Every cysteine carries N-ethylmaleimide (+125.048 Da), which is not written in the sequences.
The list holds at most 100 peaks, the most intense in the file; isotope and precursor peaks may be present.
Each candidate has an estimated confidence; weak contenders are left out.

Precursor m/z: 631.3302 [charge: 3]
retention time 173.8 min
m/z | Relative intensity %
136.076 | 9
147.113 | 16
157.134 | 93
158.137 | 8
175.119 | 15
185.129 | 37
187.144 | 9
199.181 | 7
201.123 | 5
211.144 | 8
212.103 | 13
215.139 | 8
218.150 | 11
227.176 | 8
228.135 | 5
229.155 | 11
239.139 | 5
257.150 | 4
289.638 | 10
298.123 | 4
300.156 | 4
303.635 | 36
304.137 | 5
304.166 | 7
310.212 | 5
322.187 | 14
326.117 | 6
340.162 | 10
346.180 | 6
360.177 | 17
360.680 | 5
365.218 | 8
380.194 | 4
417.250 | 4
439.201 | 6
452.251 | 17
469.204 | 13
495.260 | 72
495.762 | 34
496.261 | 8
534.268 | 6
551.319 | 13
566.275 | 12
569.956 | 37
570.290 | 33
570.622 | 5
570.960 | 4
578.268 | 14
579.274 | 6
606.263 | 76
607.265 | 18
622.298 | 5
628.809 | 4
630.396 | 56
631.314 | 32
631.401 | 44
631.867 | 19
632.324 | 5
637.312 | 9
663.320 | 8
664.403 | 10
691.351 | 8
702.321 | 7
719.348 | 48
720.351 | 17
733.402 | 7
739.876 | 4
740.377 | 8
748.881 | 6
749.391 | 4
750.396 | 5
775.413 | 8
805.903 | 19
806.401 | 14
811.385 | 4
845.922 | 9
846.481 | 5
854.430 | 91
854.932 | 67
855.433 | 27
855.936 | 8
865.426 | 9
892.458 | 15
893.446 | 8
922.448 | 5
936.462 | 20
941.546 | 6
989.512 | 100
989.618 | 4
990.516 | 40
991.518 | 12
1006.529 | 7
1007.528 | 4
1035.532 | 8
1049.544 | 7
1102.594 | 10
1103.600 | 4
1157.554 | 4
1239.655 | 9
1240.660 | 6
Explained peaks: 147.113 [y1 +K], 218.150 [y2 +A], 365.218 [y3 +F], 452.251 [y4 +S], 551.319 [y5 +V], 664.403 [y6 +I], 892.458 [y7 +C], 989.512 [y8 +P], 495.260 [y8++], 1102.594 [y9 +I], 1239.655 [y10 +H], 748.881 [y12++ +QE], 805.903 [y13++ +N], 854.430 [y14++ +P], 569.956 [y14+++], 185.129 [b2 +AL], 201.123 [y2-NH3], 739.876 [y12-H2O++], 845.922 [y14-NH3++], 157.134 [a2], 211.144 [internal-LP], 212.103 [internal-PN], 298.123 [internal-PC-CO], 326.117 [internal-PC], 340.162 [internal-PNQ], 380.194 [internal-EHI], 439.201 [internal-IPC], 469.204 [internal-PNQE], 606.263 [internal-PNQEH], 719.348 [internal-PNQEHI], 158.137 [a2 M+1], 495.762 [y8++ M+1], 496.261 [y8++ M+2], 570.290 [y14+++ M+1], 570.622 [y14+++ M+2], 570.960 [y14+++ M+3], 607.265 [internal-PNQEH M+1], 720.351 [internal-PNQEHI M+1], 806.401 [y13++ M+1], 854.932 [y14++ M+1], 855.433 [y14++ M+2], 855.936 [y14++ M+3], 990.516 [y8 M+1], 991.518 [y8 M+2], 1103.600 [y9 M+1], 1240.660 [y10 M+1]
Peptide candidates:
1. ALPNQEHIPCIVSFAK, 99%
Formula: C86H134N22O24S
Explained intensity: 66%
Cleavages seen: 13 of 15
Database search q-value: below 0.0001
Residues the ladder does not order: A1-L2, Q5-E6

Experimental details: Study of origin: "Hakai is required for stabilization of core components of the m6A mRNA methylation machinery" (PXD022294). The specimen is from Drosophila melanogaster. Digestion protease: trypsin. Instrument and fragmentation method: Q Exactive Plus, HCD.